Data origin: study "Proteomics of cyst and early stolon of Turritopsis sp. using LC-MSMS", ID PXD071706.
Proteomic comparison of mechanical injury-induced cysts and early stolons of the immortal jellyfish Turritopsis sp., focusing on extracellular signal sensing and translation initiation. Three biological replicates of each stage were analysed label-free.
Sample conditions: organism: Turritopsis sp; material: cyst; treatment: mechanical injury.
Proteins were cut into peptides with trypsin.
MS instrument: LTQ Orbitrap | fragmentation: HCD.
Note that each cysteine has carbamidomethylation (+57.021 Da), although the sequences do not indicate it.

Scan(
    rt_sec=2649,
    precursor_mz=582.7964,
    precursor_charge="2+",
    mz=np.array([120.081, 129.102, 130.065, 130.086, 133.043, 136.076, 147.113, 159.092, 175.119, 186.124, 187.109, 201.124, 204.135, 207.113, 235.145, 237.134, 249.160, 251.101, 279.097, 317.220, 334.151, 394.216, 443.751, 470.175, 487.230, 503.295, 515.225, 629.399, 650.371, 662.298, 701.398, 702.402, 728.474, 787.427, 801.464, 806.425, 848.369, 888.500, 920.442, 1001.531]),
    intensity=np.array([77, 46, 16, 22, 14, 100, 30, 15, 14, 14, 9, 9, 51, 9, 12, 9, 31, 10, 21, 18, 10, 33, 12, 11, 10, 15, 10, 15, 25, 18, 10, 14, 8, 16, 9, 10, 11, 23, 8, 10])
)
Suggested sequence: YDVHFWIGK, probability 99%
Calculated monoisotopic mass: 1163.5764 Da; Precursor mass error: +1.6 ppm; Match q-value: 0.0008; Peptide ends: one end was not made by the enzyme
Identified fragments:
120.081 imm F
129.102 y1-H2O
130.086 y1-NH3
136.076 imm Y
147.113 y1
159.092 imm W
186.124 y2-H2O
187.109 y2-NH3
204.135 y2
237.134 internal VH
251.101 a2
279.097 b2
317.220 y3
394.216 y6++
443.751 y7++
487.230 a4
503.295 y4
515.225 b4
650.371 y5
662.298 b5
787.427 y6
848.369 b6
1001.531 y8